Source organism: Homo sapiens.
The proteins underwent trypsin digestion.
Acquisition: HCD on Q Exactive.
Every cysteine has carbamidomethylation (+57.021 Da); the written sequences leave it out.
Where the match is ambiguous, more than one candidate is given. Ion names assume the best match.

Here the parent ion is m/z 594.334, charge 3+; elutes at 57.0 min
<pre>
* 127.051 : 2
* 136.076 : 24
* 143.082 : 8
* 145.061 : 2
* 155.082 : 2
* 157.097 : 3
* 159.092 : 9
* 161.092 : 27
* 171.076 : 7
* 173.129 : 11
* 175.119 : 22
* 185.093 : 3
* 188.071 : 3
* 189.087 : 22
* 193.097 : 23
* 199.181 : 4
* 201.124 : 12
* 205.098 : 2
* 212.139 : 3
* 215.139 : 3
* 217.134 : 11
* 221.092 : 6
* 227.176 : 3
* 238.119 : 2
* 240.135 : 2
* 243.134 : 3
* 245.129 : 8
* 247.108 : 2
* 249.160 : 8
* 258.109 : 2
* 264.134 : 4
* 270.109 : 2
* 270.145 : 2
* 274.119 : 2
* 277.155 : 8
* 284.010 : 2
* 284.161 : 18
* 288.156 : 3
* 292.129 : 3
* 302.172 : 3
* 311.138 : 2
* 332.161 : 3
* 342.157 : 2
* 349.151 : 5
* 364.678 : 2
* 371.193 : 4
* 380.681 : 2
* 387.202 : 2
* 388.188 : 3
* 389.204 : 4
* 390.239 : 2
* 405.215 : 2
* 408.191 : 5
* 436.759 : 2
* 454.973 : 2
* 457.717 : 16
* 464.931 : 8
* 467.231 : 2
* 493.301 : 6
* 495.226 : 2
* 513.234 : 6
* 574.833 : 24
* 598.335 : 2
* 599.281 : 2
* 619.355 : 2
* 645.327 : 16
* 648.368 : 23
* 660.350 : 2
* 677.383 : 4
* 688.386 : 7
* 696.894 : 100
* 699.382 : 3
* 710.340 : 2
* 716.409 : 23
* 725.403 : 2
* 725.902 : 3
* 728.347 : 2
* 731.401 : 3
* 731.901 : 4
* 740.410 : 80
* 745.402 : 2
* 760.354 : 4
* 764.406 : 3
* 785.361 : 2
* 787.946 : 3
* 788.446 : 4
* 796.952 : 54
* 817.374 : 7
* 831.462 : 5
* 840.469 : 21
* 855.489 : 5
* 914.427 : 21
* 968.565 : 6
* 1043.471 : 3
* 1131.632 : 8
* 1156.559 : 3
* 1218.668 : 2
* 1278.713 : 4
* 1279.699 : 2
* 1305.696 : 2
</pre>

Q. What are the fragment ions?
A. y1 +R = 175.12 | y5 = 619.36 | y6 +P = 716.41 | y7(2+) +R = 436.76 | y8(2+) +L = 493.30 | y9(2+) +Y = 574.83 | y10(2+) +F = 648.37 | y11(2+) +P = 696.89 | y12(2+) +S = 740.41 | y13(2+) +L = 796.95 | y14(2+) +S = 840.47 | b2 +TS = 189.09 | b3 +L = 302.17 | b4 +S = 389.20 | y6-17 = 699.38 | y7-17 = 855.49 | y8-17 = 968.57 | y9-17 = 1131.63 | y11-17(2+) = 688.39 | y12-18(2+) = 731.40 | y12-17(2+) = 731.90 | y13-18(2+) = 787.95 | y13-17(2+) = 788.45 | y14-18(2+) = 831.46 | b2-18 = 171.08 | b3-18 = 284.16 | b4-18 = 371.19 | a2 = 161.09 | internal SP-28 = 157.10 | internal SL-28 = 173.13 | internal SP = 185.09 | internal SL = 201.12 | internal PF-28 = 217.13 | internal PF = 245.13 | internal YL-28 = 249.16 | internal SLS-18 = 270.15 | internal YL = 277.16 | internal SLS = 288.16 | internal FY = 311.14 | internal SPF = 332.16 | internal PFY = 408.19 | internal SPFY = 495.23 | imm. Y = 136.08

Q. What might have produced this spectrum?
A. TSLSPFYLRPPSFLR
Reliability: confident, 99%

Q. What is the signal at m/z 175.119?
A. The peak at m/z 175.119 comes from y1, that is, the last residue (R), charge 1+.

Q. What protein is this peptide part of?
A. Alpha-crystallin B chain (CRYAB, P02511), residues 42 to 56.

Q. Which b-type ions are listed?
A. b2, b3 and b4.

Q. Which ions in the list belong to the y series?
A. y1, y5, y6, y7, y8, y9, y10, y11, y12, y13 and y14.